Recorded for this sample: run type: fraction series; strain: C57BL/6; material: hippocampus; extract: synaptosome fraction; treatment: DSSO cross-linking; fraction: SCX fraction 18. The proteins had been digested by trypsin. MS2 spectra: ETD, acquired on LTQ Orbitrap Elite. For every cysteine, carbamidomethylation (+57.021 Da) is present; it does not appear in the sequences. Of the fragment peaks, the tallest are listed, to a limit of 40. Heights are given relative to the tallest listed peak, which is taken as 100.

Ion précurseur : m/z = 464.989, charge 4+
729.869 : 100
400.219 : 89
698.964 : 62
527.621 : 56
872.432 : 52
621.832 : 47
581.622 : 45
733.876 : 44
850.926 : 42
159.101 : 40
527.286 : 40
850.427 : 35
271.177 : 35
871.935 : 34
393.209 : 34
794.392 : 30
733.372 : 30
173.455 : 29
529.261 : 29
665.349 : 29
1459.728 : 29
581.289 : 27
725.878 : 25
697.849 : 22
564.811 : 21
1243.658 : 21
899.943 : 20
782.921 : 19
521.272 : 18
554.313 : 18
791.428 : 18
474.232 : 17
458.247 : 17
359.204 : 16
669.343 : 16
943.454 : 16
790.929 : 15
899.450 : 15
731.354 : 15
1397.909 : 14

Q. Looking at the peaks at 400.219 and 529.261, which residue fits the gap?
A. The difference is 129.042, which corresponds to glutamate (E), residue mass 129.043.

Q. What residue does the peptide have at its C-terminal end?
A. Arginine, R.

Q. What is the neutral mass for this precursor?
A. 1855.927 Da, which is the difference m/z − 1.00728 multiplied by 4.

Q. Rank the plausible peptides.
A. VGPEESNRGLPSPGAHPR
Confidence: 0.99
Could also be: n/a

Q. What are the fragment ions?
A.
| m/z | ion |
|---|---|
| 729.869 | z(14)++ |
| 400.219 | c(4)+ |
| 621.832 | z(12)++ |
| 581.622 | z(17)+++ iso1 |
| 733.876 | c(15)++ iso1 |
| 850.926 | c(17)++ iso1 |
| 159.101 | z(1)+ |
| 850.427 | c(17)++ |
| 271.177 | c(3)+ |
| 393.209 | z(3)+ |
| 794.392 | z(15)++ |
| 733.372 | c(15)++ |
| 529.261 | c(5)+ |
| 665.349 | z(13)++ |
| 581.289 | z(17)+++ |
| 697.849 | c(14)++ |
| 564.811 | z(11)++ |
| 1243.658 | z(12)+H+ |
| 521.272 | z(5)+ |
| 458.247 | z(9)++ |
| 669.343 | c(13)++ |
| 943.454 | c(9)+ |